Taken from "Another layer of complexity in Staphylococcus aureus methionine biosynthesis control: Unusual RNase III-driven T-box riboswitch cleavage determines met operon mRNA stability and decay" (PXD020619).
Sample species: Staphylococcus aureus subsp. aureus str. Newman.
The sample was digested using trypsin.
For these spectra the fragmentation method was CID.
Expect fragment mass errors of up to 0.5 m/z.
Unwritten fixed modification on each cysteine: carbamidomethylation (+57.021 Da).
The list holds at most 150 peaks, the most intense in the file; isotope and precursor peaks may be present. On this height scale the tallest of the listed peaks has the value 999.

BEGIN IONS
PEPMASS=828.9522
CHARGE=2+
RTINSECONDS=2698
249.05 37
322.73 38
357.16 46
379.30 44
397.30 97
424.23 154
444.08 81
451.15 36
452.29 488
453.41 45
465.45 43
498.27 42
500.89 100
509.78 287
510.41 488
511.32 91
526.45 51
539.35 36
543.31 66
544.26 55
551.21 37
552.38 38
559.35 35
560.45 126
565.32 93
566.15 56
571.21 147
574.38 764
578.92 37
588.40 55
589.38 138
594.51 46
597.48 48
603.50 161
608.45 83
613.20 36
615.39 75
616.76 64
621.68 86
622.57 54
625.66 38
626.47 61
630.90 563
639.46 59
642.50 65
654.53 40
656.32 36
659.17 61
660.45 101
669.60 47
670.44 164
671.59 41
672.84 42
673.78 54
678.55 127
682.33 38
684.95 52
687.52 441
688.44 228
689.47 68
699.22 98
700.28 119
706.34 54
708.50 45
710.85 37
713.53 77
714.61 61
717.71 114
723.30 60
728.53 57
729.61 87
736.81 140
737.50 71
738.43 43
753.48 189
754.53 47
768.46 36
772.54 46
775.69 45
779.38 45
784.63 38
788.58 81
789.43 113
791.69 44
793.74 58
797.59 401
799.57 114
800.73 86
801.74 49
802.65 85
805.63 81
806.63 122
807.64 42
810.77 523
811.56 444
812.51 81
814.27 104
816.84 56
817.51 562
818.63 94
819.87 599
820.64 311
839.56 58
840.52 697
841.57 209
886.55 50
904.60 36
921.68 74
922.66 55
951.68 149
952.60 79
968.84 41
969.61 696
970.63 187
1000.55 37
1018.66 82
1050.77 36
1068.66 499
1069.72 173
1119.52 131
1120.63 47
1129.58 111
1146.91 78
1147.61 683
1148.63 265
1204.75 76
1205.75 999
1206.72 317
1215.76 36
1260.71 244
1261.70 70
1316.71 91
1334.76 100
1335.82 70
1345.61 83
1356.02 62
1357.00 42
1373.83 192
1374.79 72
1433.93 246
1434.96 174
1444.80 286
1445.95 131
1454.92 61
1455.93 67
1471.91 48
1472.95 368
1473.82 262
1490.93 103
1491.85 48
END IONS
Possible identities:
#1 GR[+10.0083]VEHVESNEILVR[+10.0083]	99%
PTMs: a heavy SILAC label on R2 and a heavy SILAC label on R14 | Error: +2.4 ppm | Source protein: DNA-directed RNA polymerase subunit beta (rpoB, A6QEJ4) | Protein positions: 679-692 | Organism: Staphylococcus aureus | Order taken from the database: G1-R2
Fragment annotation: 379.30 y3-H2O; 397.30 y3; 424.23 a4; 452.29 b4; 453.41 b4 isotope; 509.78 b9^2+; 510.41 y4; 511.32 y4 isotope; 574.38 b10^2+; 589.38 b5; 603.50 y10^2+; 630.90 b11^2+; 639.46 y5; 660.45 a6; 670.44 b6-H2O; 671.59 b6-H2O isotope; 687.52 b12^2+; 688.44 b6; 689.47 b6 isotope; 717.71 y12^2+; 753.48 y6; 754.53 y6 isotope; 799.57 b7-H2O; 817.51 b7; 818.63 b7 isotope; 819.87 p-H2O^2+; 840.52 y7; 841.57 y7 isotope; 886.55 b8-H2O; 904.60 b8; 969.61 y8; 970.63 y8 isotope; 1000.55 b9-H2O; 1018.66 b9; 1068.66 y9; 1069.72 y9 isotope; 1129.58 b10-H2O; 1147.61 b10; 1148.63 b10 isotope; 1205.75 y10; 1206.72 y10 isotope; 1260.71 b11; 1261.70 b11 isotope; 1334.76 y11; 1335.82 y11 isotope; 1373.83 b12; 1374.79 b12 isotope; 1433.93 y12; 1434.96 y12 isotope; 1444.80 a13; 1454.92 b13-H2O; 1472.95 b13; 1473.82 b13 isotope